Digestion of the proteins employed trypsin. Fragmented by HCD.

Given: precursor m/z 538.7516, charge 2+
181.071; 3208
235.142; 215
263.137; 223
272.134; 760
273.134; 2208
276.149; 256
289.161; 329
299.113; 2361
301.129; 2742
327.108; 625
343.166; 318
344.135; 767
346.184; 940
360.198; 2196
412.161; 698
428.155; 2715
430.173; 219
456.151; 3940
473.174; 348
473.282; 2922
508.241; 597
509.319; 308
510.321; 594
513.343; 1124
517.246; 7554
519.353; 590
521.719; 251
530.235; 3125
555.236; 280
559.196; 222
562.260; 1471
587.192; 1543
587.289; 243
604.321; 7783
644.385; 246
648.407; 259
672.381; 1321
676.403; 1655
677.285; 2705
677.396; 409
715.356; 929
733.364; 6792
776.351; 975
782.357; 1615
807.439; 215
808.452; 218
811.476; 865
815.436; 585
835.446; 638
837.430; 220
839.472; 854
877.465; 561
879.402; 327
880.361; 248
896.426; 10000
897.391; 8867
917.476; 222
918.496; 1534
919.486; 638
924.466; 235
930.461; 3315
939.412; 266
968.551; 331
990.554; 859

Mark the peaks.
[(181.07, "b1"), (272.13, "y2-NH3"), (289.16, "y2"), (344.14, "b2"), (360.20, "y3"), (473.17, "b3"), (473.28, "y4"), (530.24, "precursor-NH3^2"), (587.29, "y5-NH3"), (604.32, "y5"), (715.36, "y6-H2O"), (733.36, "y6"), (879.40, "y7-NH3"), (896.43, "y7")]

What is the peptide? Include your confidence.
- [Carbamyl]-HYEMLANR | almost certain